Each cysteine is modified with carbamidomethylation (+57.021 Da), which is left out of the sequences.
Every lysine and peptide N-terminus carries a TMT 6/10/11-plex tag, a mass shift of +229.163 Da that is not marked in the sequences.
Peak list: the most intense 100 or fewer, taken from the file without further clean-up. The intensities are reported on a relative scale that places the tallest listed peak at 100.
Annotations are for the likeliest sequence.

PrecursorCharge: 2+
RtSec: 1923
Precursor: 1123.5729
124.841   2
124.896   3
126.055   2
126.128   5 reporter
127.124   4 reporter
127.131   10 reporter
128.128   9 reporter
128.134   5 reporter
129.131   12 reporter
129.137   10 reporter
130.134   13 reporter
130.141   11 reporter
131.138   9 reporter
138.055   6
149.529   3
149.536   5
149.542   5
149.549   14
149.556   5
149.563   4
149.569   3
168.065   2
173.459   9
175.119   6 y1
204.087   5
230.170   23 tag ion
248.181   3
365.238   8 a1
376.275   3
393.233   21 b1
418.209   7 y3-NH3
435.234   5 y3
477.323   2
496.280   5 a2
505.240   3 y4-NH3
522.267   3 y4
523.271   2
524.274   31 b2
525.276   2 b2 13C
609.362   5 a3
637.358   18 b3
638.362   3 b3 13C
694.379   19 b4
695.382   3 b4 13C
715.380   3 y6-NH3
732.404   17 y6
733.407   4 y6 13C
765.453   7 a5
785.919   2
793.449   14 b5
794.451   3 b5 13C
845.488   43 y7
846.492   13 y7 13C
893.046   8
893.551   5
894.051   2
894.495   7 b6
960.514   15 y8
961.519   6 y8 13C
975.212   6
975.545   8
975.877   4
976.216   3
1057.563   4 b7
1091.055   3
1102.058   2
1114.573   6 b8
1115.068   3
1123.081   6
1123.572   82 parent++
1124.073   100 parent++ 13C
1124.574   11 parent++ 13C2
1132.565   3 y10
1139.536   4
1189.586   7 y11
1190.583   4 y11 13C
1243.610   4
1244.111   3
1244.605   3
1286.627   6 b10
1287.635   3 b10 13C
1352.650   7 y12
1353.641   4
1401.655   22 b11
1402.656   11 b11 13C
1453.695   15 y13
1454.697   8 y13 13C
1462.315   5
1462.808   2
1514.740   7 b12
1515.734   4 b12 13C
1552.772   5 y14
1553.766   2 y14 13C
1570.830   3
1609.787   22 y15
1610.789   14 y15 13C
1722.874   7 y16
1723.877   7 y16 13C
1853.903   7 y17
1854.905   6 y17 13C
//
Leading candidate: YMIGVTYGGDDIPLSPYR
Est. probability: 99%
Monoisotopic mass: 2245.1292 Da; Mass error: +0.9 ppm; Share of listed intensity explained: 82%; Backbone bonds with an ion: 14 of 17; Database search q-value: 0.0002; Protein: Filamin-B (FLNB, O75369); Protein positions: 1588-1605; Protein's organism: Homo sapiens; Order not fixed by the main ion series: G9-D10, P13-L14, P16-Y17

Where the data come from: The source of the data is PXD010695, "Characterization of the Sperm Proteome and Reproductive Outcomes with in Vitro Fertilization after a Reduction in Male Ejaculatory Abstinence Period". The sample analysed here came from Homo sapiens. The sample: material: sperm from semen; clinical group: normal. Cleavage enzyme: trypsin. Acquisition details: instrument Orbitrap Fusion, fragmentation HCD.